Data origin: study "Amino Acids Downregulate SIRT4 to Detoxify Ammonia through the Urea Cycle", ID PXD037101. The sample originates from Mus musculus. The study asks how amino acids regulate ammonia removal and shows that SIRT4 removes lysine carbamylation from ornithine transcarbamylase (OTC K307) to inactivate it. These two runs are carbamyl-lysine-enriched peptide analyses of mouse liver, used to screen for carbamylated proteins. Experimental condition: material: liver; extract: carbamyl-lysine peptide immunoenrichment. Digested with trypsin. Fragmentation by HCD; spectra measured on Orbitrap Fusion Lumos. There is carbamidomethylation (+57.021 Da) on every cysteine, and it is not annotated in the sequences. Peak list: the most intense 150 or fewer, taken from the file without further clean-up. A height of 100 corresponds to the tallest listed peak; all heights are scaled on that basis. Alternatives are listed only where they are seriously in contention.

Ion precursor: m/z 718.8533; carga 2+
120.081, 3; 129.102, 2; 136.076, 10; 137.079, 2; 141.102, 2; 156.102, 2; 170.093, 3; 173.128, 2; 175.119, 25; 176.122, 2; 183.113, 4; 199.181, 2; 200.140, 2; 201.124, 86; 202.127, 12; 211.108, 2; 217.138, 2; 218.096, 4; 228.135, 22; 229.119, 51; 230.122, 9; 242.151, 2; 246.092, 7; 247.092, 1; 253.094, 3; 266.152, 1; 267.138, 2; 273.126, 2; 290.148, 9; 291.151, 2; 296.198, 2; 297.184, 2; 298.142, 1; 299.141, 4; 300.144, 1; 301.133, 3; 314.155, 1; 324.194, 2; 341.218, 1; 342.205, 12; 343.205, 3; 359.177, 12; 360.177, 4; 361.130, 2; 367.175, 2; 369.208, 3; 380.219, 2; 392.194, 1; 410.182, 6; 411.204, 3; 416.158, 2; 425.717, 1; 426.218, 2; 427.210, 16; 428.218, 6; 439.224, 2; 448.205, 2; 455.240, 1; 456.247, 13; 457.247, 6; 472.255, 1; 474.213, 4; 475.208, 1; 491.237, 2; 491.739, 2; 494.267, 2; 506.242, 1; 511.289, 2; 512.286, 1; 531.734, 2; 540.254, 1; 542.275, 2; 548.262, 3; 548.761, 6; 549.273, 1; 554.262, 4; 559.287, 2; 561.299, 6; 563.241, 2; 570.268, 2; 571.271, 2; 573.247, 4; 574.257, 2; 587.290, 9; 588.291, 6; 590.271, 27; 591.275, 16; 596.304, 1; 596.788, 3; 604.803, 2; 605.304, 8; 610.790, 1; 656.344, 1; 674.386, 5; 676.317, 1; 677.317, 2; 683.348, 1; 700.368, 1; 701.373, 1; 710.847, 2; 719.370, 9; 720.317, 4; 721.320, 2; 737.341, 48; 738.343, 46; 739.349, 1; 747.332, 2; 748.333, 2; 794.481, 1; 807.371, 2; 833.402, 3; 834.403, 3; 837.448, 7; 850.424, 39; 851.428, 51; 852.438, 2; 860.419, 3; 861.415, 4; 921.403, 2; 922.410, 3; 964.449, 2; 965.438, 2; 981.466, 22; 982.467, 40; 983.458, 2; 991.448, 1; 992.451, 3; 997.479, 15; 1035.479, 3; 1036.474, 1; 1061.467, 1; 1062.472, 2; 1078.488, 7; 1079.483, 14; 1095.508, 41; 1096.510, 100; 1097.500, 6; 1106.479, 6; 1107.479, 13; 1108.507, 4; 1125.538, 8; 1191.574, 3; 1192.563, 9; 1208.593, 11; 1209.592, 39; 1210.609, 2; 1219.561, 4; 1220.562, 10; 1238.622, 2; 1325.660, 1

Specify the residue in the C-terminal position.
Arginine, R.

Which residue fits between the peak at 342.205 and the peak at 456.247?
Gap of 114.042 observed, consistent with residue mass 114.043 for asparagine (N).

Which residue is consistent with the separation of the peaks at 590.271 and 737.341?
The spacing comes out at 147.070. That corresponds to phenylalanine (F), residue mass 147.068.

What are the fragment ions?
y1 +R 175.119; y2 +D 290.148; y3 +H 427.210; y4 +Y 590.271; y5 +F 737.341; y6 +L 850.424; y6²⁺ 425.717; y7 +M 981.466; y7²⁺ 491.237; y8 +N 1095.508; y8²⁺ 548.262; y9 +I 1208.593; y9²⁺ 604.803; b2 +DI 229.119; b3 +I 342.205; b4 +N 456.247; b5 +M 587.290; b6 +L 700.368; y3-NH3 410.182; y4-NH3 573.247; y6-NH3 833.402; y7-NH3 964.449; y8-NH3 1078.488; y9-NH3 1191.574; b2-H2O 211.108; b3-H2O 324.194; b4-NH3 439.224; b5-NH3 570.268; b6-NH3 683.348; a2 201.124; internal IN-CO 200.140; internal NM-CO 218.096; internal IN 228.135; internal NM 246.092; internal HD 253.094; internal YH 301.133; internal IIN 341.218; internal INM 359.177; internal YHD 416.158; immonium F 120.081; immonium Y 136.076; immonium Y iso1 137.079; y1 iso1 176.122; a2 iso1 202.127; b2 iso1 230.122; internal NM iso1 247.092; y2 iso1 291.151; b3 iso1 343.205; internal INM iso1 360.177; y3 iso1 428.218; b4 iso1 457.247; b5-NH3 iso1 571.271; b5 iso1 588.291; y4 iso1 591.275; y5 iso1 738.343; y5 iso2 739.349; y6-NH3 iso1 834.403

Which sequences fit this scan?
1. DIINMLFYHDR [0.99]

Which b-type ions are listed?
b2, b3, b4, b5 and b6.